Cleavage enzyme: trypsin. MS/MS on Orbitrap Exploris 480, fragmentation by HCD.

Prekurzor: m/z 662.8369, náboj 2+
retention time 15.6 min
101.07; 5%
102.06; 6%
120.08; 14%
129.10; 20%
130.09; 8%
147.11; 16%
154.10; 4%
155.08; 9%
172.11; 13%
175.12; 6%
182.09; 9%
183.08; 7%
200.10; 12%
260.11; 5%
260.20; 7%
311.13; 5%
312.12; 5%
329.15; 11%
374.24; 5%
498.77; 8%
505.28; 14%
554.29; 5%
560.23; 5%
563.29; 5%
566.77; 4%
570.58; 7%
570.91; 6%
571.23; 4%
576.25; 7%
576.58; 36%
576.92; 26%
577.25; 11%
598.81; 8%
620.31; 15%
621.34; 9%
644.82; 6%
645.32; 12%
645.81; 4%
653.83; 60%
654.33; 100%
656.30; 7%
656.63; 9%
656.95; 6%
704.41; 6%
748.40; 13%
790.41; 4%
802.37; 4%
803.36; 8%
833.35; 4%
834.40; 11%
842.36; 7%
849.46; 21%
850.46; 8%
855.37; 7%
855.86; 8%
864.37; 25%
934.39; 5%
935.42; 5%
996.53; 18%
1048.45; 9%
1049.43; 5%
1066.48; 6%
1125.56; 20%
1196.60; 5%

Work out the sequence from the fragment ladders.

The precursor appears at m/z 662.8369 with charge 2+; its neutral mass is 1323.659 Da.

Start at 19.018 (water plus a proton) and follow the y series from the C-terminus:
y1 147.11: +128.09 = K
y2 260.20: +113.09 = L/I
y3 374.24: +114.04 = N
y4 505.28: +131.04 = M
y5 620.31: +115.03 = D
y6 748.40: +128.09 = K
y7 849.46: +101.06 = T
y8 996.53: +147.07 = F
y9 1125.56: +129.03 = E
y10 1196.60: +71.04 = A
End of the y ladder to MH+: 128.07 = Q

The b-ion series, read from the N-terminus, with a start of 1.007 (one proton):
b2 200.10: +199.09 = perhaps A + Q (order unknown)
b3 329.15: +129.05 = E

matched_peptide = QAEFTKDMNLK; calculated_mass = 1323.649 Da. The mass differences alone cannot distinguish L from I.

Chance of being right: 0.99
Assignments:
m/z 101.07: a1
m/z 102.06: Imm-E
m/z 120.08: Imm-F
m/z 129.10: y1-H2O
m/z 130.09: y1-NH3
m/z 147.11: y1
m/z 172.11: a2
m/z 182.09: b2-H2O
m/z 183.08: b2-NH3
m/z 200.10: b2
m/z 260.20: y2
m/z 311.13: b3-H2O
m/z 312.12: b3-NH3
m/z 329.15: b3
m/z 374.24: y3
m/z 498.77: y8++
m/z 505.28: y4
m/z 554.29: y9-H2O++
m/z 560.23: b5-NH3
m/z 563.29: y9++
m/z 598.81: y10++
m/z 620.31: y5
m/z 653.83: precursor-H2O++
m/z 654.33: precursor-NH3++
m/z 748.40: y6
m/z 802.37: b7-H2O
m/z 803.36: b7-NH3
m/z 849.46: y7
m/z 996.53: y8
m/z 1048.45: b9-NH3
m/z 1125.56: y9
m/z 1196.60: y10